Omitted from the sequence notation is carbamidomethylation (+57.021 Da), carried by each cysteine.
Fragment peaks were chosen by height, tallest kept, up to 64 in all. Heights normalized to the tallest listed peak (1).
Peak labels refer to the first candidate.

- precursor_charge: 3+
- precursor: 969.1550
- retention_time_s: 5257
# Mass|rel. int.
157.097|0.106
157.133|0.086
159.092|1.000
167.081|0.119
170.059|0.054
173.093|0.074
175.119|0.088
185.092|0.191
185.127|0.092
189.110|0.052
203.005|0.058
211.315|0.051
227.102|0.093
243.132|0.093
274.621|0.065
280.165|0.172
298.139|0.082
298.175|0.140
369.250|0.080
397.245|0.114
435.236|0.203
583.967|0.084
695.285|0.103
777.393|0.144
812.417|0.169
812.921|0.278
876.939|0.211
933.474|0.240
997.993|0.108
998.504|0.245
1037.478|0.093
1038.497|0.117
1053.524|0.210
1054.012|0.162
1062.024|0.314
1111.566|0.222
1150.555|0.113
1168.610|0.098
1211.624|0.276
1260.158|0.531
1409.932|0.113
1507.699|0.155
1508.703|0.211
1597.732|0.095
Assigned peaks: 175.119 y1; 435.236 y3; 812.417 y14^2+; 876.939 y15^2+; 933.474 y16^2+; 997.993 y17^2+; 1062.024 y18^2+; 1111.566 y19^2+; 1211.624 y21^2+; 1260.158 y22^2+; 1053.524 y18-17^2+; 173.093 a2; 157.097 int(PS-28); 167.081 int(PS-18); 185.092 int(PS); 280.165 int(PSL-18); 298.175 int(PSL); 397.245 int(PSLV); 159.092 immonium W; 812.921 y14^2+ 13C
Proposed sequence: AEWPSLVQELEASGEFTAQQLRPYR
Assignment confidence: 90%
Competing matches: none found
PTMs: none
Formula: C130H197N35O41
Calculated mass: 2904.4406 Da
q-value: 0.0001
Observed mass: 2904.443 Da
Order taken from the database: A1-W3, S5-L6, A12-R22, P23-Y24

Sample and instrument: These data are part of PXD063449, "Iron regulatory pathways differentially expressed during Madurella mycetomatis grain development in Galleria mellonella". Sample: Madurella mycetomatis. Sample details: strain: MM55; material: mycelia; treatment: iron limitation; time: 7 days; medium: iron-deplete yeast nitrogen base with glucose and glutamine, pH 6.5; extract: SDS lysate, FASP tryptic digest. The protein sample was treated with trypsin for digestion. The spectra come from Q Exactive, and fragmentation was by HCD.